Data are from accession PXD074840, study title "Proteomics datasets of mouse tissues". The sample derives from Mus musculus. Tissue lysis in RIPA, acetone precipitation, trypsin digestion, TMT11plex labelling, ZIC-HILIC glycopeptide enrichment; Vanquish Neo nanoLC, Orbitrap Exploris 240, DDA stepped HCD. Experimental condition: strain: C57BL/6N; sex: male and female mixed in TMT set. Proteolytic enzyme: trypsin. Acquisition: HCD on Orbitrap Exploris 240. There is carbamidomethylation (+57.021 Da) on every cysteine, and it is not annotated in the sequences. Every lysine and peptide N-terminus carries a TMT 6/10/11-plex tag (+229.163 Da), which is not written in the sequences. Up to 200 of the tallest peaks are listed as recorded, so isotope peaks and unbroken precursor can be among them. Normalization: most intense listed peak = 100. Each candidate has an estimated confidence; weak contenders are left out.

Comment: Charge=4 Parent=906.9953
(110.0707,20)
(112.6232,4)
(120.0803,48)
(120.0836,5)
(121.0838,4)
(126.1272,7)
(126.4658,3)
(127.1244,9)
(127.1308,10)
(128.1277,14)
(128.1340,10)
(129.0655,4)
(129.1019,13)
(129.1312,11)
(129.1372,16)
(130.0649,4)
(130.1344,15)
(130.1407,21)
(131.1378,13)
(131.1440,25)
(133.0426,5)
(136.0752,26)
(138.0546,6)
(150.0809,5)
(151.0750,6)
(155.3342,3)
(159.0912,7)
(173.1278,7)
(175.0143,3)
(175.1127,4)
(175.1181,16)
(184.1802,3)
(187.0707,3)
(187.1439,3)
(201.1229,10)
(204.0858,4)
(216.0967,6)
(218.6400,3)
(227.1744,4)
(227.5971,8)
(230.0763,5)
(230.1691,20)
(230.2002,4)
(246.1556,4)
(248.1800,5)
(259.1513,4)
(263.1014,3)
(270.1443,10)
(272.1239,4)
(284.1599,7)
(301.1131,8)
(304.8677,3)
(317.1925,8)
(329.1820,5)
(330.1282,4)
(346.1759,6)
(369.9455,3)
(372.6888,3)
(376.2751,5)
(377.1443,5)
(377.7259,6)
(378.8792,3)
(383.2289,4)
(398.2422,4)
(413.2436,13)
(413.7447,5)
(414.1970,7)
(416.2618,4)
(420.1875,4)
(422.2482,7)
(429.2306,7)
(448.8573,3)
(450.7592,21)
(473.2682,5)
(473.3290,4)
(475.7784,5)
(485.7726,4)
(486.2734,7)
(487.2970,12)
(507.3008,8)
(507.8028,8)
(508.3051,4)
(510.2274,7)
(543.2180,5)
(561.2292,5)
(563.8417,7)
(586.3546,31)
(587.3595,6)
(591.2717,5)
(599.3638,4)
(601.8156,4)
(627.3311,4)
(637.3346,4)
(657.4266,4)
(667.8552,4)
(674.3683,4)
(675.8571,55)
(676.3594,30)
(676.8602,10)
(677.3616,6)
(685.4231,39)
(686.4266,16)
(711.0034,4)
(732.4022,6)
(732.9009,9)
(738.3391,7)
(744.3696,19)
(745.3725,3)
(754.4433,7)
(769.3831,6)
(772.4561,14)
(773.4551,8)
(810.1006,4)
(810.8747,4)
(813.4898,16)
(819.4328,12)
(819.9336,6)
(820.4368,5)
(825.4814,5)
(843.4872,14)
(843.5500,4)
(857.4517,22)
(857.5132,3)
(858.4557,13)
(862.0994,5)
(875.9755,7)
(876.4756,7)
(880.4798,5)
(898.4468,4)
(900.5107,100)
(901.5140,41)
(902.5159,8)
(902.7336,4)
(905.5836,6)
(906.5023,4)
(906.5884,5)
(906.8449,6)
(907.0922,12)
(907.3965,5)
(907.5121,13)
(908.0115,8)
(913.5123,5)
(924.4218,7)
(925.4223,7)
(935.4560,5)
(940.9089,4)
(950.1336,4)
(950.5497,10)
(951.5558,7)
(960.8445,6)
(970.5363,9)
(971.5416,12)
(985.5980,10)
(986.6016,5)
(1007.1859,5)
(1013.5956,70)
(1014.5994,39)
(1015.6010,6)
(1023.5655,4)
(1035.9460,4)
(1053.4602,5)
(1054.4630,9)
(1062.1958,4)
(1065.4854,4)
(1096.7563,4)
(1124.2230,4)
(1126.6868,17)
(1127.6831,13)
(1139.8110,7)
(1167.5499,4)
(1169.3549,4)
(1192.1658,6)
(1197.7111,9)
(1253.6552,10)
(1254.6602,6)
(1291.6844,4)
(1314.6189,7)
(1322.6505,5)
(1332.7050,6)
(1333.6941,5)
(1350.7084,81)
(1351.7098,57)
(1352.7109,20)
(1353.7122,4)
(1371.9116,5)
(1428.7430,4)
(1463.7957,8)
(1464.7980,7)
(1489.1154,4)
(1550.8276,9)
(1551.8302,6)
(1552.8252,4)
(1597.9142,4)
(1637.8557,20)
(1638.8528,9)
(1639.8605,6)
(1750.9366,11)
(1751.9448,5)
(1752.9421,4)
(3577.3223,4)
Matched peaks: 175.1181: y1, 246.1556: y2, 317.1925: y3, 416.2618: y4, 487.2970: y5, 813.4898: y8, 950.5497: y9, 475.7784: y9²⁺, 1253.6552: y12, 627.3311: y12²⁺, 1350.7084: y13, 675.8571: y13²⁺, 1463.7957: y14, 732.4022: y14²⁺, 1550.8276: y15, 1637.8557: y16, 819.4328: y16²⁺, 1750.9366: y17, 875.9755: y17²⁺, 473.2682: b2, 586.3546: b3, 685.4231: b4, 772.4561: b5, 843.4872: b6, 900.5107: b7, 1013.5956: b8, 1126.6868: b9, 1197.7111: b10, 1332.7050: y13-H2O, 754.4433: b5-H2O, 825.4814: b6-H2O, 657.4266: a4, 985.5980: a8, 902.7336: precursor-NH3⁴⁺, 129.0655: int AG, 173.1278: int TV-CO, 201.1229: int TV, 216.0967: int SAG, 227.1744: int LI, 230.0763: int ND, 263.1014: int DF, 272.1239: int PSS, 301.1131: int AND, 329.1820: int SAGL, 377.1443: int NDF, 414.1970: int IAND, 110.0707: imm(H), 120.0803: imm(F), 159.0912: imm(W), 230.1691: tag ion, 126.1272: reporter, 127.1244: reporter, 127.1308: reporter, 128.1277: reporter, 128.1340: reporter, 129.1312: reporter, 129.1372: reporter, 130.1344: reporter, 130.1407: reporter, 131.1378: reporter, 131.1440: reporter, 121.0838: imm(F) M+1, 587.3595: b3 M+1, 676.3594: y13²⁺ M+1, 676.8602: y13²⁺ M+2, 677.3616: y13²⁺ M+3, 686.4266: b4 M+1, 732.9009: y14²⁺ M+1, 773.4551: b5 M+1, 819.9336: y16²⁺ M+1, 820.4368: y16²⁺ M+2, 876.4756: y17²⁺ M+1, 901.5140: b7 M+1, 902.5159: b7 M+2, 951.5558: y9 M+1, 986.6016: a8 M+1, 1014.5994: b8 M+1, 1015.6010: b8 M+2, 1127.6831: b9 M+1, 1254.6602: y12 M+1, 1351.7098: y13 M+1, 1352.7109: y13 M+2, 1353.7122: y13 M+3, 1464.7980: y14 M+1, 1638.8528: y16 M+1, 1639.8605: y16 M+2, 1751.9448: y17 M+1, 1752.9421: y17 M+2
Top hit: WGIVSAGLIANDFTTVLSSLPSSEHQVVAVAAR - very strong
Modifications: only the fixed ones
Formula: C160[13C]4H263N42[15N]O49
Calculated mass: 3623.9514 Da
Backbone bonds with an ion: 22 of 32
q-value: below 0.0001
Protein: Trans-1,2-dihydrobenzene-1,2-diol dehydrogenase (Dhdh, Q9DBB8)
Protein's organism: Mus musculus
Neutral mass: 3623.952 Da
Probable co-eluting peptide: EAQGEILYSALFLEWFSEEAR (3+, m/z 906.46): 591.2717: y5, 738.3391: y6, 744.3696: b5, 857.4517: b6, 924.4218: y7, 970.5363: b7, 1053.4602: y8, 1551.8302: b12